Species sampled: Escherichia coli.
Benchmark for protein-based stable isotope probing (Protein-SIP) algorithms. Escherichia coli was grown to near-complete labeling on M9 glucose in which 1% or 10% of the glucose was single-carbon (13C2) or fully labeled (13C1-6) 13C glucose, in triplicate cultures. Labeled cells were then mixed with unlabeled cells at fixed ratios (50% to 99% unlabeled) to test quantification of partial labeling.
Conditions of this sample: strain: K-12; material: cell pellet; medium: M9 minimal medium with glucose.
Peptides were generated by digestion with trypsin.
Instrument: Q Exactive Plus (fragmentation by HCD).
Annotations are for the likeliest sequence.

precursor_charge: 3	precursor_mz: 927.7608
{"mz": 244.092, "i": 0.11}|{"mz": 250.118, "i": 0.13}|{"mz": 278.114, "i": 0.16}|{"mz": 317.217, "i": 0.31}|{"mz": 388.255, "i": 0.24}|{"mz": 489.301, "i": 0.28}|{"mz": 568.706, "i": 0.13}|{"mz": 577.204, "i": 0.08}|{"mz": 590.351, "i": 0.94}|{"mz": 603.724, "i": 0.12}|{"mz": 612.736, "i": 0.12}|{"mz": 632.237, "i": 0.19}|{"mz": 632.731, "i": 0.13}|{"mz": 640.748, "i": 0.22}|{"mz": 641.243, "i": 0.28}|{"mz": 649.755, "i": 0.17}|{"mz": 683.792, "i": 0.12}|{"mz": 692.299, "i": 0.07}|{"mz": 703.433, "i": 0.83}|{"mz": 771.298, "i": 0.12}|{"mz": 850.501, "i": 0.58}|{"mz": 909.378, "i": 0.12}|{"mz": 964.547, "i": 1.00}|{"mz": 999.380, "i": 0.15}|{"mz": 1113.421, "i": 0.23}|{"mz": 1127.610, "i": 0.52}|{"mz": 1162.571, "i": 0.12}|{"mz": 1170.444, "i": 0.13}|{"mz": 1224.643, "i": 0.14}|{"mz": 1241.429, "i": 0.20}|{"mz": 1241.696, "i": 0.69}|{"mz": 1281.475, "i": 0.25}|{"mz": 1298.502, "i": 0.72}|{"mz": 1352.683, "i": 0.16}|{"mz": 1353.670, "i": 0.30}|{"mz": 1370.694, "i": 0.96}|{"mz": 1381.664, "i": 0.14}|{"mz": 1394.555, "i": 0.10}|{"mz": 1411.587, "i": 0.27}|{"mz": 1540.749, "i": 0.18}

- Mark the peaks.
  {"317.217": "y3 +GLK", "388.255": "y4 +A", "489.301": "y5 +T", "590.351": "y6 +T", "703.433": "y7 +I", "850.501": "y8 +F", "964.547": "y9 +N", "1127.610": "y10 +Y", "1370.694": "y12 +EN", "771.298": "b7", "999.380": "b9 +NN", "1113.421": "b10 +N", "1170.444": "b11 +G", "1298.502": "b13 +AG", "649.755": "b13++", "1411.587": "b14 +I", "909.378": "b17++ +ENY", "1224.643": "y11-NH3", "1352.683": "y12-H2O", "1353.670": "y12-NH3", "577.204": "b11-NH3++", "612.736": "b12-NH3++", "1281.475": "b13-NH3", "640.748": "b13-H2O++", "641.243": "b13-NH3++", "1394.555": "b14-NH3", "244.092": "internal EN", "250.118": "internal NY-CO", "278.114": "internal NY"}

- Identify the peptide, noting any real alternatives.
  SDNTSEHNNNGAGIENYNFITTAGLK (confident)

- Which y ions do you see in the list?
  y3, y4, y5, y6, y7, y8, y9, y10 and y12.

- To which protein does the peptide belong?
  Outer membrane protease OmpP (ompP, P34210), residues 287 to 312.

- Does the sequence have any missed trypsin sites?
  None were missed.